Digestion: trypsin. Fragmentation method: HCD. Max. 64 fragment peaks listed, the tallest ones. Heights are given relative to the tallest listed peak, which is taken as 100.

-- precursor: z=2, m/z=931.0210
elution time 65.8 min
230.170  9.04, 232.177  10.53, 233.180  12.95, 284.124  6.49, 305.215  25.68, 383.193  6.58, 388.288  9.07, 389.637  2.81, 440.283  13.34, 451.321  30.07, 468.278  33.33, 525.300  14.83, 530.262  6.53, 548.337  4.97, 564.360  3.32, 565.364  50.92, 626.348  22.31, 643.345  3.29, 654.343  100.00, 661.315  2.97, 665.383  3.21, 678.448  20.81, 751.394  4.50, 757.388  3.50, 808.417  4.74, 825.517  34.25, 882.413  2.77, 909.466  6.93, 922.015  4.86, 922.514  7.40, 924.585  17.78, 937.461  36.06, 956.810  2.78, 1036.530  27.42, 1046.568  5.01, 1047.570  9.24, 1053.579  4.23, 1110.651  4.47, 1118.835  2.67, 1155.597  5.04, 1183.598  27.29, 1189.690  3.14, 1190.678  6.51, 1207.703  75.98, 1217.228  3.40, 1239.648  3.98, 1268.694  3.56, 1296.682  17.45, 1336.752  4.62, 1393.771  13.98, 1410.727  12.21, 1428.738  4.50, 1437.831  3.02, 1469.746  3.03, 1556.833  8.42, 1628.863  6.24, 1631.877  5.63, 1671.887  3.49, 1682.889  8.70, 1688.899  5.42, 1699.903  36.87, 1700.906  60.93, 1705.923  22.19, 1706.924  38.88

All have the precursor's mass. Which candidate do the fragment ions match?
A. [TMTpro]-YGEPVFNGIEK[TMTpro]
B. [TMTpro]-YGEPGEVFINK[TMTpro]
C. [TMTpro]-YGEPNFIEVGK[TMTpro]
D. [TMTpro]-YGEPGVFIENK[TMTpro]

Answer: B, [TMTpro]-YGEPGEVFINK[TMTpro]. Series b and y, matched ions: 10 for A, 19 for B, 10 for C and 13 for D.

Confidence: 99%
What each peak is: 654.343 b3; 1207.703 y8; 565.364 y2; 937.461 b6; 825.517 y4; 468.278 b1; 451.321 y1; 1036.530 b7; 1183.598 b8; 305.215 whole tag; 626.348 a3; 678.448 y3; 924.585 y5; 1296.682 b9; 525.300 b2; 1393.771 y10; 440.283 a1; 1410.727 b10; 922.514 precursor-NH3 2+; 909.466 a6; 383.193 PGEV internal; 530.262 PGEVF internal; 1190.678 y8-NH3; 284.124 GEP internal; 1155.597 a8; 548.337 y2-NH3; 922.015 precursor-H2O 2+; 808.417 b5; 1336.752 y9; 751.394 b4; 1110.651 y7; 1268.694 a9; 643.345 PGEVFI internal; 1189.690 y8-H2O